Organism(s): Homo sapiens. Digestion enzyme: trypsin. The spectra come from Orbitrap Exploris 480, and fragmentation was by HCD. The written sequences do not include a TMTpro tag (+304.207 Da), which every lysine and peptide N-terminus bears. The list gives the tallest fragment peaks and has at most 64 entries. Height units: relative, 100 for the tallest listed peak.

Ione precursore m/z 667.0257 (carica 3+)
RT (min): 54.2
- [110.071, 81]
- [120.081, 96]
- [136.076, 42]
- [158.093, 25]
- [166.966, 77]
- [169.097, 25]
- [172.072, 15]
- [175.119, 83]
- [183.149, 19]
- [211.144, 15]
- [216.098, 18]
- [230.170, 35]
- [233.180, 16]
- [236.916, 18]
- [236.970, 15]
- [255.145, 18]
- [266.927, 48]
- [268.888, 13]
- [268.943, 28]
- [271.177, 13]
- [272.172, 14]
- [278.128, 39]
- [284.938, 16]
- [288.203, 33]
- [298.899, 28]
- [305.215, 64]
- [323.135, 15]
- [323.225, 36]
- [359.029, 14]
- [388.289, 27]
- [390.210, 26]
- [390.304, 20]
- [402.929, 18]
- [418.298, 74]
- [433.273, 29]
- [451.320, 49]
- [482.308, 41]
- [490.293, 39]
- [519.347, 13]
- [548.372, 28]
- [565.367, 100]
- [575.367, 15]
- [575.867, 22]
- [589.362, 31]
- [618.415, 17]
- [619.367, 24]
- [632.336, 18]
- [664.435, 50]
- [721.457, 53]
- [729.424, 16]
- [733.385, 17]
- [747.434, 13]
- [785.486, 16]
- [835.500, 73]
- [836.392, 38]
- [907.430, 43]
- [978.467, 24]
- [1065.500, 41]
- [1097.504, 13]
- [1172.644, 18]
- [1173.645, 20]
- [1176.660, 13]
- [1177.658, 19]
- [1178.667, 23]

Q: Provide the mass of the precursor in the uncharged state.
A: The value is 1998.055 Da, the product of (m/z − 1.00728) and 3.

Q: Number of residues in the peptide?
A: 16 residues in total.

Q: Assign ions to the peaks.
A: 175.119 is y1; 288.203 is y2; 632.336 is y5; 733.385 is y6; 836.392 is y7; 907.430 is y8; 978.467 is y9; 1065.500 is y10; 418.298 is b1; 565.367 is b2; 664.435 is b3; 721.457 is b4; 835.500 is b5; 158.093 is y1-NH3; 271.177 is y2-NH3; 390.304 is a1; 120.081 is imm(F); 305.215 is cleaved tag

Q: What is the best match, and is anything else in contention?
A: IFVGNVSAACTSQELR
Est. probability: 99%

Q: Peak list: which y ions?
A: y1, y2, y5, y6, y7, y8, y9 and y10.

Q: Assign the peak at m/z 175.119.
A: The signal at m/z 175.119 is annotated y1: the last residue (R), charge 1+.